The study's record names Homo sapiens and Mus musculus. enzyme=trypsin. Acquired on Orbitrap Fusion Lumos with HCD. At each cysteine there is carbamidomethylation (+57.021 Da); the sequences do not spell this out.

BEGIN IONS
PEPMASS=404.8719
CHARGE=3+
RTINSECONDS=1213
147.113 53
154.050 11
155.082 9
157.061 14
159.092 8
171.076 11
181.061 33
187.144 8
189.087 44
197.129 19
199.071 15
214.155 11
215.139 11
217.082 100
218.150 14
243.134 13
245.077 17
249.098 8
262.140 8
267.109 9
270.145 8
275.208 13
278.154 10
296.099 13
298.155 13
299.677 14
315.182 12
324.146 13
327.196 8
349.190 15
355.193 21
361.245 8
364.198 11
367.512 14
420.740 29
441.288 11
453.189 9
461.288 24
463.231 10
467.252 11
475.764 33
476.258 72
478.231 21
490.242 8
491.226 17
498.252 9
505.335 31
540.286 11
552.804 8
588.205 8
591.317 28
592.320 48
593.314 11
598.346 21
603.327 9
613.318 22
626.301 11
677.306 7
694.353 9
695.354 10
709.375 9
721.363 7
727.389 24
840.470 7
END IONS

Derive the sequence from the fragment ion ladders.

The neutral mass calculated from the precursor m/z 404.8719 and charge 3+ is 1211.594 Da.

y ladder as read from the C-terminus, with water plus a proton (19.018) as the base:
y1 147.113: +128.095 = K
y2 275.208: +128.095 = K
y3 461.288: +186.080 = W
y4 598.346: +137.058 = H
y5 727.389: +129.043 = E
y6 840.470: +113.081 = L/I
Last y -> MH+ (whole peptide): 372.13 = an unread stretch

What the steps support is {372.13}LEHWKK; they leave the rest open. L = Leu or Ile.

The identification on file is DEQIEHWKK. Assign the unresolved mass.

372.13 Da is DEQ, whose residues add up to 372.128.
Total: 1211.593 Da calculated, 1211.594 Da from the precursor.

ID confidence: 99%
Marked peaks:
147.113	y1 +K
275.208	y2 +K
461.288	y3 +W
598.346	y4 +H
299.677	y4^2+
727.389	y5 +E
364.198	y5^2+
840.470	y6 +I
420.740	y6^2+
245.077	b2 +DE
709.375	y5-H2O
355.193	y5-H2O^2+
475.764	y7-H2O^2+
476.258	y7-NH3^2+
540.286	y8-H2O^2+
217.082	a2
215.139	internal IE-CO
243.134	internal IE
249.098	internal EH-H2O
267.109	internal EH
315.182	internal WK
324.146	internal HW
453.189	internal EHW
159.092	immonium W